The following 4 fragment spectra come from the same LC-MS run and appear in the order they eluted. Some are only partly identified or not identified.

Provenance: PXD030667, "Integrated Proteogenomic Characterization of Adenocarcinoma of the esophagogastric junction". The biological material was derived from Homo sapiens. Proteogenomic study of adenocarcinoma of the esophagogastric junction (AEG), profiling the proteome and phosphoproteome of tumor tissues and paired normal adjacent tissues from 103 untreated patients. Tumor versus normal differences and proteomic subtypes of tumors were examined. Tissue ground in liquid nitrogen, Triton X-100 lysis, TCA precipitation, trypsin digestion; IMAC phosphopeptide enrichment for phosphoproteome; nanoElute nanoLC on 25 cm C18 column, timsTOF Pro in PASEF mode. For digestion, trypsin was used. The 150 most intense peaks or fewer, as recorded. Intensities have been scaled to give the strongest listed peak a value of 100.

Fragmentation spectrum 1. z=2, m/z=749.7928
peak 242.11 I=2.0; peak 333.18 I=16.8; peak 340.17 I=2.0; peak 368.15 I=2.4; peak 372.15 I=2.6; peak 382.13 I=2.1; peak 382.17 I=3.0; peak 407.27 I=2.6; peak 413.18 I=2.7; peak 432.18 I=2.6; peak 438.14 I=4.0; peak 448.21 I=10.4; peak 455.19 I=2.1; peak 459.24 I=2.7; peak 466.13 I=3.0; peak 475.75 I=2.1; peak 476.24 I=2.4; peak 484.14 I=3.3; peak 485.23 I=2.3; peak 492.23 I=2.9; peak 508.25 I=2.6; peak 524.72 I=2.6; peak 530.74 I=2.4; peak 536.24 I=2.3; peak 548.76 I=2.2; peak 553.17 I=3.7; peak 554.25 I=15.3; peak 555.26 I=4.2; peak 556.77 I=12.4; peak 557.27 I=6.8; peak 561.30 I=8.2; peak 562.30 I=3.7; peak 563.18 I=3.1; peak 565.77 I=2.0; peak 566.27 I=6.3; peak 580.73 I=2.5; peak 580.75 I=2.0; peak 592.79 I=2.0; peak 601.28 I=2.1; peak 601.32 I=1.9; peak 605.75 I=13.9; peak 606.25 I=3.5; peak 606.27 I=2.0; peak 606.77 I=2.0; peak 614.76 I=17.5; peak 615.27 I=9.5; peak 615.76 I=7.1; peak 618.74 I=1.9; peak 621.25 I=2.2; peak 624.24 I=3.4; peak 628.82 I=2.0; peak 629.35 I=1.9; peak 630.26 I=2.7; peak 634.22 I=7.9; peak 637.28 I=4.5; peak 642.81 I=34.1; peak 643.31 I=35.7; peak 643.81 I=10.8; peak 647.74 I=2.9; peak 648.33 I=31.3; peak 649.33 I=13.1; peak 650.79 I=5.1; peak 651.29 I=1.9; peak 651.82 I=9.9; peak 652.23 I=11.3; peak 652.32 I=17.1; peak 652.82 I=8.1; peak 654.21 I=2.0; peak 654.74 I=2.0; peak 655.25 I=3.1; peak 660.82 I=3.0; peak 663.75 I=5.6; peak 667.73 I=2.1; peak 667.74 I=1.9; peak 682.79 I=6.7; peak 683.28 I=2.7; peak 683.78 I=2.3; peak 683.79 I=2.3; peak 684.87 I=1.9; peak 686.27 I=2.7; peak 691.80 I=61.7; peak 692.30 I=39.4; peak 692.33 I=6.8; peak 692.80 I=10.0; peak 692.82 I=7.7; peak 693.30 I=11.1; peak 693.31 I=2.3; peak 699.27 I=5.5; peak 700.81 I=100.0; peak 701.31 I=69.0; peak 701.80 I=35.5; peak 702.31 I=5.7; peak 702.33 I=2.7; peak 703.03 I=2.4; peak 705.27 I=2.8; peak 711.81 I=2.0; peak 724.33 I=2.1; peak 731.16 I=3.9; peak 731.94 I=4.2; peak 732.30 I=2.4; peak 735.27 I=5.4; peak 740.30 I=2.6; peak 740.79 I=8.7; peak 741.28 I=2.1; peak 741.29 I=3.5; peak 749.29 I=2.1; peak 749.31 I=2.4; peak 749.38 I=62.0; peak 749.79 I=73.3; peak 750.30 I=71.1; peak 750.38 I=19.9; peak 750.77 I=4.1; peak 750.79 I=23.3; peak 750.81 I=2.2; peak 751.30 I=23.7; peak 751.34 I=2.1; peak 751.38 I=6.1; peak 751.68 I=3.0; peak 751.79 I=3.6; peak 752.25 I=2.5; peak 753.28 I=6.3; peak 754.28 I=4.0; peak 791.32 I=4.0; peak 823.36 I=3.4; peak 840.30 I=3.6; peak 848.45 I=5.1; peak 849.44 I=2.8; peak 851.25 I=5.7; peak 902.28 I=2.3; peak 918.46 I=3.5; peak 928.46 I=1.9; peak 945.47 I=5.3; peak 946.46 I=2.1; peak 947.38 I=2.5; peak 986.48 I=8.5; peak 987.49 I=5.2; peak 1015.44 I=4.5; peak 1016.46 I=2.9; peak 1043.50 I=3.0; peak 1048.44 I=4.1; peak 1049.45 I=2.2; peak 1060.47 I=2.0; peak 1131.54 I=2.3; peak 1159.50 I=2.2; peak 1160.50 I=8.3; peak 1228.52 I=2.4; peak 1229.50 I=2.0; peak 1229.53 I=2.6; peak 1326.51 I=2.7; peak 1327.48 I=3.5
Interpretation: TAS(+79.97)GSS(+79.97)VTSLDGTR
Reliability: 0.90
Competing matches: TASGS(+79.97)S(+79.97)VTSLDGTR (0.05)
Explained intensity: 46%
Species: Homo sapiens
Order not shown by the fragments: G4-S5, V7-T8, G12-R14
Peak labels (top candidate): p-H3PO4 2+ 700.81, p 2+ 749.79, p 2+ iso1 750.30, p-H3PO4 2+ iso1 701.31, p-H3PO4 2+ iso2 701.80, y6 648.33, p 2+ iso3 751.30, p 2+ iso2 750.79, y12-H3PO4 2+ 614.76, y3 333.18, y6 iso1 649.33, b7-H3PO4 652.23, y4 448.21, p-H2O 2+ 740.79, y5 561.30, b8-H3PO4 753.28, b8 851.25, p-H3PO4 2+ iso3 702.31, y12 2+ 663.75, y13 2+ 699.27, y8 848.45, y9 1015.44, b6-H3PO4 553.17, y5 iso1 562.30, b9-H3PO4 840.30, p-H2O 2+ iso1 741.29, b5 484.14, y12-NH3 2+ 655.25, b5-H2O 466.13, y9-H3PO4 2+ 459.24, y12 1326.51, y12-H3PO4 1228.52, y11 1159.50, y12-H2O 2+ 654.74, b3-H3PO4 242.11

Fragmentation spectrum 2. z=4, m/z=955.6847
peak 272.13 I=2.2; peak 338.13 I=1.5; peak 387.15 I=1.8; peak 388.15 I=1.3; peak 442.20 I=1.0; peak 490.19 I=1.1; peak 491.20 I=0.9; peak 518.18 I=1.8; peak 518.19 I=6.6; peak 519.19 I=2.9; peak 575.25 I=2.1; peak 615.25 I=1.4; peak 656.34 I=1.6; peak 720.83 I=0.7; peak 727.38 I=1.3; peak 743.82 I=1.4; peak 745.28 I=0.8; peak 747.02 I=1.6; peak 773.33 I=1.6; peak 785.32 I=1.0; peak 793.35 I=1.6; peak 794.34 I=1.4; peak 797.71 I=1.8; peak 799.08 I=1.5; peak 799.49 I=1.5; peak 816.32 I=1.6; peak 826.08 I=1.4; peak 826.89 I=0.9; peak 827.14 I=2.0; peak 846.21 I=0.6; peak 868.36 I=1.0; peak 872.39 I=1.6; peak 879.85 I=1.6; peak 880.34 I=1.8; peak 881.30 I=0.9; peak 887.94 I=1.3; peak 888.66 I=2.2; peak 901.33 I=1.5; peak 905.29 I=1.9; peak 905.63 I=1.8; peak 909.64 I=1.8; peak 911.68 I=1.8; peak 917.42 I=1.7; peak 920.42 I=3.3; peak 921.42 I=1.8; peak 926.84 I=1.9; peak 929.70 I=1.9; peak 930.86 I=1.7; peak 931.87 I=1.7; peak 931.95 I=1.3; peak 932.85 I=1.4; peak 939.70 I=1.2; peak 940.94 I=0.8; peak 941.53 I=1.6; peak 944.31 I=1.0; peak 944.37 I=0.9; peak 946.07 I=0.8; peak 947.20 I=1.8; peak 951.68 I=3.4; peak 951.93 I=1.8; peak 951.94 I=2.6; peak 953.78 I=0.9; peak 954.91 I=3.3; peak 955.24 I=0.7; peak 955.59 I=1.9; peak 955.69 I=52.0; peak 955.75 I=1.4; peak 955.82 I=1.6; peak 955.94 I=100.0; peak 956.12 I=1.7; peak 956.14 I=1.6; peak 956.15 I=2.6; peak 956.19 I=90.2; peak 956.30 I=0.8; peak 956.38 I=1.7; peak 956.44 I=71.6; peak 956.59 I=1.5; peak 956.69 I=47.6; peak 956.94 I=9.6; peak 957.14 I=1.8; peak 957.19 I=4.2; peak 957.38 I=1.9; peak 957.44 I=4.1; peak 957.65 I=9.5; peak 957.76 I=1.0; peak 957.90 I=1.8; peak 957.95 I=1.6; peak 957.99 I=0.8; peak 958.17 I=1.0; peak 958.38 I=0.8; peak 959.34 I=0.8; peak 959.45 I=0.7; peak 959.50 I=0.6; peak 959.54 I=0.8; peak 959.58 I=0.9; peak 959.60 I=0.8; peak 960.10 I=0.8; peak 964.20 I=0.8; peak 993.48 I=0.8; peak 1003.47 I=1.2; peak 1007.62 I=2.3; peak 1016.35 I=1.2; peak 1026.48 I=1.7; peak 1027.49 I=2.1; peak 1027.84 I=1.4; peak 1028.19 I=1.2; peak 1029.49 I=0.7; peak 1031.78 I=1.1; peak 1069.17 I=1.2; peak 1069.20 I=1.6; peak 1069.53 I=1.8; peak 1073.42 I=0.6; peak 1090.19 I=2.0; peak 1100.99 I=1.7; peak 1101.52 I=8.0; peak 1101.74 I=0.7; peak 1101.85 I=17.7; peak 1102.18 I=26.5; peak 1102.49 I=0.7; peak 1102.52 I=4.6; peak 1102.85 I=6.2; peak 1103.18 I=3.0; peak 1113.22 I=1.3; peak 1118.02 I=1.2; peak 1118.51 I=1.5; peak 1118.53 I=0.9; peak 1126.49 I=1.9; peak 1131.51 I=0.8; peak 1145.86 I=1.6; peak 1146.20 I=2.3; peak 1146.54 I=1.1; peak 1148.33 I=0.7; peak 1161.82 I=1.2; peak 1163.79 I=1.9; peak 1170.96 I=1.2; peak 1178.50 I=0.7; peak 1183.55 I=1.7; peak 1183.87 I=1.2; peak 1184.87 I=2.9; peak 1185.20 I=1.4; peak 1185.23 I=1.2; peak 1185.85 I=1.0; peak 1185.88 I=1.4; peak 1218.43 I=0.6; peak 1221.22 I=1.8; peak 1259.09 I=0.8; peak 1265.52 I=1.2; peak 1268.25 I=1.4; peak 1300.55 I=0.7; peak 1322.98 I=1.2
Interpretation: AAEDMPEAEQDLERPPTPAGGRPDS(+79.97)PGLQAPAGQQR
Reliability: 0.65
Competing matches: AAEDMPEAEQDLERPPT(+79.97)PAGGRPDSPGLQAPAGQQR (0.25)
Species: Homo sapiens
Peak labels (top candidate): p 4+ iso1 955.94, p 4+ 955.69, y31 3+ iso2 1102.18, y31 3+ iso1 1101.85, y31 3+ 1101.52, b5 518.19, y31 3+ iso3 1102.52, b3 272.13, b4 387.15, y23 3+ 797.71, y33 3+ 1183.55, y6 656.34, b14 2+ 793.35, b6 615.25, y7 727.38, y22 2+ 1118.02, y30 3+ 1069.17, b29 3+ 1031.78, a5 490.19, b9 944.37, b17 2+ 940.94, y27 3+ 959.45, b12 1300.55

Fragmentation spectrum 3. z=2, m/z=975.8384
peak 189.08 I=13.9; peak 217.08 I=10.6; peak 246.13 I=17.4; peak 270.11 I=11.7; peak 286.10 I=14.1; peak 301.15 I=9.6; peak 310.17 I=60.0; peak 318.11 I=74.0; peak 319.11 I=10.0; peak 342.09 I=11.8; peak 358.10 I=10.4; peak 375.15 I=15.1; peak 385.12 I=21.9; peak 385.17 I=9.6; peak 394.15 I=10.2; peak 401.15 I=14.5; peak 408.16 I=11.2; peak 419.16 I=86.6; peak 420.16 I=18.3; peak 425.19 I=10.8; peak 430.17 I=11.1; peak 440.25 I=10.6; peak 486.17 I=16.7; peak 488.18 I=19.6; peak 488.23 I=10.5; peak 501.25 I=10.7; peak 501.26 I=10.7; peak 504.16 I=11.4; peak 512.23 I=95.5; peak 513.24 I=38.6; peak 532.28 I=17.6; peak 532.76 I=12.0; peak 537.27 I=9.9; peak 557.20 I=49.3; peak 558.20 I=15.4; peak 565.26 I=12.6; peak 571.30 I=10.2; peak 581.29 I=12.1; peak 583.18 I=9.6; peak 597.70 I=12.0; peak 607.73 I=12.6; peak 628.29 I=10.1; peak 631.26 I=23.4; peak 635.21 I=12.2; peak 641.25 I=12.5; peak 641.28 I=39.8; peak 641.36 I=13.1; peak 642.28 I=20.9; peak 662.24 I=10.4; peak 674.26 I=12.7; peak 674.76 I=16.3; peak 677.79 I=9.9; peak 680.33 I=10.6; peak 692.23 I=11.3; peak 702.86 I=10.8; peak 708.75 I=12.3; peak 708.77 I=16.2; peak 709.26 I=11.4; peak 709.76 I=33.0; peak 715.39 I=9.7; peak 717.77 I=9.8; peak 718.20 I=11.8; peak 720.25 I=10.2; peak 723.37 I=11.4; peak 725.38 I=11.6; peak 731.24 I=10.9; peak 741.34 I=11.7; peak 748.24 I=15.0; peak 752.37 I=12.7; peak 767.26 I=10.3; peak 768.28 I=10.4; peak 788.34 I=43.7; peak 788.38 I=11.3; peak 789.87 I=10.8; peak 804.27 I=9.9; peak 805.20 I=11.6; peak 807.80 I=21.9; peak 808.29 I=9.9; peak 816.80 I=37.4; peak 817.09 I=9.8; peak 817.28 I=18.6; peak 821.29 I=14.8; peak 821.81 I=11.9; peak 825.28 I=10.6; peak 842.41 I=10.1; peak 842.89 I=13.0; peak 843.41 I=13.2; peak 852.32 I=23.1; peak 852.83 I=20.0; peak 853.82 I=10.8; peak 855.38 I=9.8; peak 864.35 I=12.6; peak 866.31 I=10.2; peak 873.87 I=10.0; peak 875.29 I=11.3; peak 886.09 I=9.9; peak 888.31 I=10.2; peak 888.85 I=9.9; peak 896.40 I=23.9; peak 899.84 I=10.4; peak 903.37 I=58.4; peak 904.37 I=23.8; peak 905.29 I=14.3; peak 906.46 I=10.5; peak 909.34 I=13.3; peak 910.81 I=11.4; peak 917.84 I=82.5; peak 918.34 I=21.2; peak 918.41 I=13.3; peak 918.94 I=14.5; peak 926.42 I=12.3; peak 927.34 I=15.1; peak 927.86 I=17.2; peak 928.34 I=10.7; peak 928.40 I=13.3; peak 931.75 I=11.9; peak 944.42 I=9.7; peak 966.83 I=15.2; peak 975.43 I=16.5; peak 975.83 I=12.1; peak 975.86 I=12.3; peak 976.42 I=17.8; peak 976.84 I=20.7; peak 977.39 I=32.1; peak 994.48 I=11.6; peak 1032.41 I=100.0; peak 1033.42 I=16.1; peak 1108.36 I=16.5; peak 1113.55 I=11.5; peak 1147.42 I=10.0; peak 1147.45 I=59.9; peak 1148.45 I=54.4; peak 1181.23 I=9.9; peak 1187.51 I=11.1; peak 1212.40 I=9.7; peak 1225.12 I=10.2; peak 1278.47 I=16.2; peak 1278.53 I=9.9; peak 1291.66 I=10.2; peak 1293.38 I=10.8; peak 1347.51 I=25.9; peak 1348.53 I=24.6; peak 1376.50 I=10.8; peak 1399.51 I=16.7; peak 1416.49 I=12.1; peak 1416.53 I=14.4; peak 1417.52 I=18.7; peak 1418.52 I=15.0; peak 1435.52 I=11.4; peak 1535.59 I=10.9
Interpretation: MADTSS(+79.97)MDEDFESDYK
Reliability: 0.80
Competing matches: MADTS(+79.97)SMDEDFESDYK (0.20)
Species: Homo sapiens
Peak labels (top candidate): y8 1032.41, y4 512.23, b4 419.16, b3 318.11, y2 310.17, y9 1147.45, y7 903.37, y9 iso1 1148.45, y6 788.34, y5 641.28, y11-H3PO4 1347.51, b5-H2O 488.18, y13 2+ 817.28, b4 iso1 420.16, y11-H3PO4 2+ iso1 674.76, y10 1278.47, y8 iso1 1033.42, p-H2O 2+ 966.83, int ADTS 375.15, b4-H2O 401.15, y11-H3PO4 2+ 674.26, p 2+ 975.83, y13-H3PO4 1535.59, y13-H3PO4 2+ 768.28, b3 iso1 319.11, y12-H3PO4 2+ 717.77, b11-H3PO4 1212.40

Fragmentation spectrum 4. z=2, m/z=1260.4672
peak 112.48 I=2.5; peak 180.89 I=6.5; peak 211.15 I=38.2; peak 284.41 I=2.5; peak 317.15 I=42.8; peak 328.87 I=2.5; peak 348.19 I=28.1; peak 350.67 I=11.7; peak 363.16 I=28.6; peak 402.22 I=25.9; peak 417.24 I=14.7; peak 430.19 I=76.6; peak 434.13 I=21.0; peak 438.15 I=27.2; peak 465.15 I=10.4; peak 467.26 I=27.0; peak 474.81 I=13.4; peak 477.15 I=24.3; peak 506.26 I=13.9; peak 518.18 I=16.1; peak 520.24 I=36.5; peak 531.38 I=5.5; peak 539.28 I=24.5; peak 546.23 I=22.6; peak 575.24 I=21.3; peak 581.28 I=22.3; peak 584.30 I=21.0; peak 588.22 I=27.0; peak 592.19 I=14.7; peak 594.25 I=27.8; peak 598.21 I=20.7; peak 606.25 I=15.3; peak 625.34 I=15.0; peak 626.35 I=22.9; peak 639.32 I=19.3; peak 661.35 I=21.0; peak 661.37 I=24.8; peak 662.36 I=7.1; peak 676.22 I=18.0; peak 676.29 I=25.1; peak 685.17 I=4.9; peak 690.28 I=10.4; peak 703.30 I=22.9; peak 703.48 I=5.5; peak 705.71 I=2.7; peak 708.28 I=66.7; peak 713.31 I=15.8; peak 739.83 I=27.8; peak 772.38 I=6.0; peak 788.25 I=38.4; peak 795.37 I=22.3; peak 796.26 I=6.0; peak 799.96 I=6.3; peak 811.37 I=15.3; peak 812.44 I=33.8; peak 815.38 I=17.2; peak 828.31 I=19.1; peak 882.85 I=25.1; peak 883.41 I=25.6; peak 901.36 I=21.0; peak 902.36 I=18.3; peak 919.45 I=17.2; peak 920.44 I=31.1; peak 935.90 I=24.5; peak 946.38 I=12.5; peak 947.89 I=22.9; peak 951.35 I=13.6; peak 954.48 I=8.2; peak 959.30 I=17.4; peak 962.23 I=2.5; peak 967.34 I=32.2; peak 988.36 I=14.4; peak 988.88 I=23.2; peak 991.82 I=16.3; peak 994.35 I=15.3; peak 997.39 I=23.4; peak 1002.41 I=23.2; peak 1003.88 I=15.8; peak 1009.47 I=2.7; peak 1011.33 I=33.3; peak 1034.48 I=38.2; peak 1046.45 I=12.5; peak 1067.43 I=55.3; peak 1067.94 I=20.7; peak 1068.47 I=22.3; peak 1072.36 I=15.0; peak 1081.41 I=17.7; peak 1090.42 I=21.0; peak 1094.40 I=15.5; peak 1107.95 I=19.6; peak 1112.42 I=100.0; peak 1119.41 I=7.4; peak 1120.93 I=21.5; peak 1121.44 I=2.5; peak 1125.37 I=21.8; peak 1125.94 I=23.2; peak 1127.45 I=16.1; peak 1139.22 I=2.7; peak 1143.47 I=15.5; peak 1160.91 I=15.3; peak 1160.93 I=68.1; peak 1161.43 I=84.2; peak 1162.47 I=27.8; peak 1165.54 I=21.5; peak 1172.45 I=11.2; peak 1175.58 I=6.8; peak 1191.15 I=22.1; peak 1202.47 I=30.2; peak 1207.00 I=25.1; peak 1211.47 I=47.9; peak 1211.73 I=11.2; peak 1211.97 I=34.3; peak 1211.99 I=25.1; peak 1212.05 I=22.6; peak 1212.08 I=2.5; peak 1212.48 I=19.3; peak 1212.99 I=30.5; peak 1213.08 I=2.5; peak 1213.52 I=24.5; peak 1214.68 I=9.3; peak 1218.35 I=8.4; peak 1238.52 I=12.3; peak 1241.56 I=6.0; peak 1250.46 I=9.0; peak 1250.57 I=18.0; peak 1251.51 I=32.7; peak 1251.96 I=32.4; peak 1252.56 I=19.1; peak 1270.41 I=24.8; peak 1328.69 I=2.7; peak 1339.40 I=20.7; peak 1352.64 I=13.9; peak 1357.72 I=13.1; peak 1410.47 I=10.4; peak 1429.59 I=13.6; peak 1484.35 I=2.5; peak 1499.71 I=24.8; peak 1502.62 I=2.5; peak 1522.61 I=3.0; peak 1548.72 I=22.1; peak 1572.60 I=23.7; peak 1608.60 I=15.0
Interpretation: TAAGEYDSVS(+79.97)ES(+79.97)EDEEMLEIR
Reliability: 0.30
Competing matches: TAAGEYDS(+79.97)VSES(+79.97)EDEEMLEIR (0.25); TAAGEYDS(+79.97)VS(+79.97)ESEDEEMLEIR (0.25)
Species: Homo sapiens
Peak labels (top candidate): b5 430.19, b7 708.28, p-H3PO4 2+ 1211.47, y8 1034.48, p-H3PO4 2+ iso1 1211.97, p-NH3 2+ 1251.96, y5 661.37, b6-H2O 575.24, b12-H2O 1339.40, y7 919.45, y3 417.24, y5 iso1 662.36